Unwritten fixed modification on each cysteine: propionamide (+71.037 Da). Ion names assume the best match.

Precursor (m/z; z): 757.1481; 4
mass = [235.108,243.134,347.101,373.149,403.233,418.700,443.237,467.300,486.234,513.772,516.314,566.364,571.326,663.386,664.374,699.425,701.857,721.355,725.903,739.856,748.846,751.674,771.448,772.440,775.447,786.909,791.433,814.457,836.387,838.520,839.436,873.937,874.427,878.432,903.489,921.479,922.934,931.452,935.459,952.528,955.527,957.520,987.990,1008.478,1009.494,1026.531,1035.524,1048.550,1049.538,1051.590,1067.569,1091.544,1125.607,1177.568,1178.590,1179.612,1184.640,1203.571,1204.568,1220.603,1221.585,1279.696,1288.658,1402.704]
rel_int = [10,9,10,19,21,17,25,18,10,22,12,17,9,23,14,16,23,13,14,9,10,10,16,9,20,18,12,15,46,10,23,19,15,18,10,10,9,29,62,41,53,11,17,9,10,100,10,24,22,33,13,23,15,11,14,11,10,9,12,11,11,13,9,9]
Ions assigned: 347.101 is internal DCG | 373.149 is b3 | 443.237 is y4 | 486.234 is b4 | 513.772 is y9 2+ | 571.326 is y5 | 699.425 is y6 | 701.857 is y12 2+ | 786.909 is y14 2+ | 814.457 is y7 | 839.436 is b8 | 873.937 is y15 2+ | 922.934 is y16-NH3 2+ | 931.452 is y16 2+ | 952.528 is b9 | 987.990 is y17 2+ | 1009.494 is y9-NH3 | 1026.531 is y9 | 1051.590 is b10 | 1125.607 is y10 | 1279.696 is b12 | 1288.658 is y11 | 1402.704 is y12
Peptide candidates: {"GEWIKPGAIVIDCGINYVPDDKKPNGR": 0.99}
Mods: only the fixed ones
Calculated mass: 3024.5491 Da
Mass error: +4.7 ppm
Share of listed intensity explained: 42%
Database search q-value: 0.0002
Species: Homo sapiens
Precursor neutral mass: 3024.563 Da
Residues the ladder does not order: G1-W3, K5-A8, G14-I15, P19-D20, P24-R27

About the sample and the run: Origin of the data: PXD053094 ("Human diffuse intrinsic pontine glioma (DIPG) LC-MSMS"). The sample comes from Homo sapiens. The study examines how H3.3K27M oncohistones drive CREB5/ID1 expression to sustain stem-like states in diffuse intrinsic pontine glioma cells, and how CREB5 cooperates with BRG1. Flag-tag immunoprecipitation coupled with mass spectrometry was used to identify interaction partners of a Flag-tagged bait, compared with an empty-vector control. Sample conditions: material: anti-Flag immunoprecipitate from whole-cell lysate; extract: Flag affinity pull-down, SDS-PAGE gel bands. Digestion: trypsin. Peptides were fragmented with HCD and the spectra were recorded on Q Exactive HF.